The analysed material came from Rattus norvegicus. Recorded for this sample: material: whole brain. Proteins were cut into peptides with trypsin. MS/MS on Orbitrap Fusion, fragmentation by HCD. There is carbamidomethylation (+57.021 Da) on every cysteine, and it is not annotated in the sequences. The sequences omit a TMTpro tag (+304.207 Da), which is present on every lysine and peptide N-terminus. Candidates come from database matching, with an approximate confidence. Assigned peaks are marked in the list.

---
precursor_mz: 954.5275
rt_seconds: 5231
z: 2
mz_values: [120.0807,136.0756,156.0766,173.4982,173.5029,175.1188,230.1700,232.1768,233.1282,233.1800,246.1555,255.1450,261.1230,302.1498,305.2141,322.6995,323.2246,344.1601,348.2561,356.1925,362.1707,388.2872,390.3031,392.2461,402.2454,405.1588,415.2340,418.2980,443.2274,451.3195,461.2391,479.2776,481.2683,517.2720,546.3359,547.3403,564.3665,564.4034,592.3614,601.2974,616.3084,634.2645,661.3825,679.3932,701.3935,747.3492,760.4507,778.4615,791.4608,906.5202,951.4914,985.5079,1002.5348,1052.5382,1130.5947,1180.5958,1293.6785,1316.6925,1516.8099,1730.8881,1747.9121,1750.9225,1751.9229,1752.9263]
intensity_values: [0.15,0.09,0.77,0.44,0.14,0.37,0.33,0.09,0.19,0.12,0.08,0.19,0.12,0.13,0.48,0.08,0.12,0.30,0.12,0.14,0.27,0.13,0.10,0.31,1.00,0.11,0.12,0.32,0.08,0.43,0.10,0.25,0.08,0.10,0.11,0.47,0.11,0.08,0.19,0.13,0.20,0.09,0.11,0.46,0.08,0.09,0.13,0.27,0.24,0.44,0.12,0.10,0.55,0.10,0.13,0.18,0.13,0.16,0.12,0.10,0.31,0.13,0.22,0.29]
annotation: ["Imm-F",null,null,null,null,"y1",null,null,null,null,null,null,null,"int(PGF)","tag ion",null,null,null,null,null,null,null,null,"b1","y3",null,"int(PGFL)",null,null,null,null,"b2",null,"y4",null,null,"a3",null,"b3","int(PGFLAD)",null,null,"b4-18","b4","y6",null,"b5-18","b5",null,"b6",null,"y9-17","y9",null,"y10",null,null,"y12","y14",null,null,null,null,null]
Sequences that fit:
- SSLSVQPGFLADLNR: 0.99
Formula: C78[13C]7H139N21[15N]2O26; Calculated mass: 1907.0437 Da; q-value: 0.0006; Neutral mass: 1907.040 Da; Stretches of unproven order: P7-F9, L10-A11, L13-N14